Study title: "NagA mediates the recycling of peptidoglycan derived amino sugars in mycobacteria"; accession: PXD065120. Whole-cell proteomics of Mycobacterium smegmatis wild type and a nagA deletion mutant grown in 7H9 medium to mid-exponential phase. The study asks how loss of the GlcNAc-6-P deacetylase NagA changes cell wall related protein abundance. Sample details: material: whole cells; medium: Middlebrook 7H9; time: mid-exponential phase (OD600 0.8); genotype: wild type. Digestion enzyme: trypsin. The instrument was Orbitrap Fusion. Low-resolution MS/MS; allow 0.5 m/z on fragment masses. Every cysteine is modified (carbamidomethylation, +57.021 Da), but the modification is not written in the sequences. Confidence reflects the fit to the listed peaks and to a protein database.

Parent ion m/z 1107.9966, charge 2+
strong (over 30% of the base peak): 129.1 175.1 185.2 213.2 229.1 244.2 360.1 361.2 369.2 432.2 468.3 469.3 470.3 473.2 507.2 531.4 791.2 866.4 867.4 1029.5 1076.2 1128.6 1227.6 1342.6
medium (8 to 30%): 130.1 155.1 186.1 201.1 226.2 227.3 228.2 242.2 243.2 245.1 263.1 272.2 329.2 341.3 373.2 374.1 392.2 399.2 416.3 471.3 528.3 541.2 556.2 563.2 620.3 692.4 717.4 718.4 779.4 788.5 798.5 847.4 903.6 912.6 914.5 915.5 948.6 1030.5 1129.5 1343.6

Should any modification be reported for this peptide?
Yes: oxidation on M5.

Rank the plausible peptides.
  IDEDM(ox)PGVDVVYSSEFSGPR	very high, 99%

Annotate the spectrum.
  175.1 y1
  201.1 a2
  229.1 b2
  272.2 y2
  329.2 y3
  399.2 y4-NH3
  416.3 y4
  473.2 b4
  563.2 y5
  620.3 b5
  692.4 y6
  717.4 b6
  779.4 y7
  798.5 y15++
  866.4 y8
  867.4 y8 13C
  1029.5 y9
  1030.5 y9 13C
  1128.6 y10
  1129.5 y10 13C
  1227.6 y11
  1342.6 y12
  1343.6 y12 13C

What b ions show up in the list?
b2, b4, b5 and b6.